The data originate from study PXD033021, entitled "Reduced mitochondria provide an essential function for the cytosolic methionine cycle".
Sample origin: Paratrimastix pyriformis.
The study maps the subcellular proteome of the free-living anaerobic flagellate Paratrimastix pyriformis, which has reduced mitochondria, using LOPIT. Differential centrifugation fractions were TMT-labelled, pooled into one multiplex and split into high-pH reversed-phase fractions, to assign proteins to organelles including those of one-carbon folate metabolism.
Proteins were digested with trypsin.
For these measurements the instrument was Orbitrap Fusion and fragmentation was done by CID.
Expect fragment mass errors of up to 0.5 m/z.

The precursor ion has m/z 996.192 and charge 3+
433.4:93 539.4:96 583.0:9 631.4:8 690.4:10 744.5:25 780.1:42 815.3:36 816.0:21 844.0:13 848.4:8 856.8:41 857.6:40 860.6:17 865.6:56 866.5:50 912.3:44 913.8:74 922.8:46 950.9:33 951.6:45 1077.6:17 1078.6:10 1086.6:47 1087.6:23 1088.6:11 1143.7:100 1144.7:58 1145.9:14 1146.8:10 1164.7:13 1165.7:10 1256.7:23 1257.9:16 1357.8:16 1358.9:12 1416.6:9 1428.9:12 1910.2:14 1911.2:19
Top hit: [+229.1629]-YK[+229.1629]DPDSPPEAATIGPEGIELLC[+57.0215]R (0.99)
PTMs: a TMT 6/10/11-plex tag on the N-terminus, a TMT 6/10/11-plex tag on K2 and carbamidomethylation on C22 | Elemental formula: C126[13C]8H214N30[15N]2O42S | Calculated monoisotopic mass: 2985.5523 Da | Species: Paratrimastix pyriformis | Observed mass: 2985.554 Da | Stretches of unproven order: Y1-D3, P4-D5, P8-E9, P15-E16, G17-I18, E19-R23
What each peak is:
433.4 b(3)(2+)
539.4 b(5)(2+)
583.0 b(6)(2+)
631.4 b(7)(2+)
690.4 y(5)
744.5 b(9)(2+)
780.1 b(10)(2+)
815.3 y(15)(2+) or b(11)(2+)
860.6 y(7)
865.6 b(3)
912.3 y(17)(2+)
913.8 b(13)-H2O(2+)
922.8 b(13)(2+)
950.9 b(14)(2+)
1077.6 b(5)
1078.6 b(5) isotope
1086.6 y(9)
1087.6 y(9) isotope
1143.7 y(10)
1144.7 y(10) isotope
1164.7 b(6)
1165.7 b(6) isotope
1256.7 y(11)
1257.9 y(11) isotope
1357.8 y(12)
1428.9 y(13)
1910.2 y(18)
1911.2 y(18) isotope